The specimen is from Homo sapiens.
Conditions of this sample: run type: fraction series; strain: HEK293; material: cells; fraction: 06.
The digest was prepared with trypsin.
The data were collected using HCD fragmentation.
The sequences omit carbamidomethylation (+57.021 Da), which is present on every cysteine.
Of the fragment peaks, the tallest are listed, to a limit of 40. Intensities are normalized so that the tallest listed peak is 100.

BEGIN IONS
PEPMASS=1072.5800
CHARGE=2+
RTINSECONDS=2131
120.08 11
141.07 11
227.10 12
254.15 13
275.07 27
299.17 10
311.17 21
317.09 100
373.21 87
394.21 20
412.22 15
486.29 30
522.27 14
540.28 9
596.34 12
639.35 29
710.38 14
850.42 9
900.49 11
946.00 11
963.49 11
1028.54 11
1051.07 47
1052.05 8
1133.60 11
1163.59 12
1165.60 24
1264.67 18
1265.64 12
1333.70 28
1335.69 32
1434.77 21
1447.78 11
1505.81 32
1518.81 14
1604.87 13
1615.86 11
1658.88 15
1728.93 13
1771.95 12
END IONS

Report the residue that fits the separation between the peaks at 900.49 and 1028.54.
The separation is 128.05, consistent with glutamine (Q) at residue mass 128.06.

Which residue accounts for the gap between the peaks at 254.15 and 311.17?
Gap 57.02: glycine (G), residue mass 57.02.

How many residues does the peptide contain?
It contains 19 residues.

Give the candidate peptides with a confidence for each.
{"[Carbamyl]-PLGTQVAVAVHQWLDIPEK": "high, 99%"}

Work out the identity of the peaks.
b1	141.07
PE internal	227.10
b2	254.15
QVA internal	299.17
b3	311.17
y3	373.21
b4-H2O	394.21
b4	412.22
y4	486.29
b5-H2O	522.27
b5	540.28
b6	639.35
b7	710.38
y7	900.49
y17++	946.00
y8	1028.54
y9	1165.60
y10	1264.67
y11	1335.69
y12	1434.77
y13	1505.81
y14	1604.87
b15	1658.88
b16	1771.95

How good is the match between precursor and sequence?
The error is +1.3 ppm, given a calculated m/z of 1072.5786.